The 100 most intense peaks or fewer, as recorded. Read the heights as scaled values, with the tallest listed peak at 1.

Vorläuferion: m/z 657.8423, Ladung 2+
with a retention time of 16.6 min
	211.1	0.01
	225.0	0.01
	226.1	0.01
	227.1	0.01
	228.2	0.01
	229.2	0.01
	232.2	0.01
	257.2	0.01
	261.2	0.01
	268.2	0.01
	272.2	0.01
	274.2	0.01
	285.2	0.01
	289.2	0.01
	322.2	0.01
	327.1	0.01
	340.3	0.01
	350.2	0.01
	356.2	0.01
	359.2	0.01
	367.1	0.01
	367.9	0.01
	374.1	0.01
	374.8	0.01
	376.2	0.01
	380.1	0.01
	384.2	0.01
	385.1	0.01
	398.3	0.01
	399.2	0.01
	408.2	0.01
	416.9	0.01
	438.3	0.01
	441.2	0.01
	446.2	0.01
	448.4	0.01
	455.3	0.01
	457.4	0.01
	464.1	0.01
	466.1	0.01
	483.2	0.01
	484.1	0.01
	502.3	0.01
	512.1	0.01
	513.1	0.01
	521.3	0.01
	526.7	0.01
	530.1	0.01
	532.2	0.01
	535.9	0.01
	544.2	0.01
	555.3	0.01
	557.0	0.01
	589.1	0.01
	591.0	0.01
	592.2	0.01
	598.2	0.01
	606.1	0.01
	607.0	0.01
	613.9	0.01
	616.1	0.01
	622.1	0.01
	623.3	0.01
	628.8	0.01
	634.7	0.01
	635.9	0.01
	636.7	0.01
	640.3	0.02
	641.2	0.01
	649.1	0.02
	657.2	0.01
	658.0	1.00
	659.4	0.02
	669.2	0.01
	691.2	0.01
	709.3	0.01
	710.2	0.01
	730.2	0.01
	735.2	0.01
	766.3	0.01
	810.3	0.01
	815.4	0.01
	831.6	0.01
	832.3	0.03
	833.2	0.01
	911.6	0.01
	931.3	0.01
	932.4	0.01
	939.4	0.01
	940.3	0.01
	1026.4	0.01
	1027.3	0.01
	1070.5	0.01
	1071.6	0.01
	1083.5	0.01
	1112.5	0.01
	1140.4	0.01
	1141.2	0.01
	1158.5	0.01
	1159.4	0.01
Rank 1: VQRVPETESGGR [99%]
Precursor mass error: +1.0 ppm | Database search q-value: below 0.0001 | Protein: Peptide chain release factor 1 (prfA, P45872) | Position in protein: 183-194 | Species: Bacillus subtilis | Precursor neutral mass: 1313.670 Da
Peaks accounted for:
- 289.2: y(3)
- 376.2: y(4)
- 606.1: y(6)
- 735.2: y(7)
- 832.3: y(8)
- 931.3: y(9)
- 544.2: y(10)²⁺
- 228.2: b(2)
- 384.2: b(3)
- 483.2: b(4)
- 709.3: b(6)
- 810.3: b(7)
- 939.4: b(8)
- 1026.4: b(9)
- 1083.5: b(10)
- 1140.4: b(11)
- 589.1: y(6)-NH3
- 211.1: b(2)-NH3
- 367.1: b(3)-NH3
- 691.2: b(6)-H2O
- 356.2: a(3)
- 1112.5: a(11)
- 649.1: p-H2O²⁺
- 385.1: b(3)+i
- 484.1: b(4)+i
- 607.0: y(6)+i
- 710.2: b(6)+i
- 833.2: y(8)+i
- 932.4: y(9)+i
- 940.3: b(8)+i

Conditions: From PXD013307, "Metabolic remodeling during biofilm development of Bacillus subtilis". Species of origin: Bacillus subtilis subsp. subtilis NCIB 3610 = ATCC 6051 = DSM 10. The sample: strain: NCIB 3610; material: pellicle biofilm cells; time: 32 h. Proteins were proteolysed with trypsin. Fragmentation type: HCD. Fragment tolerance: 0.5 m/z.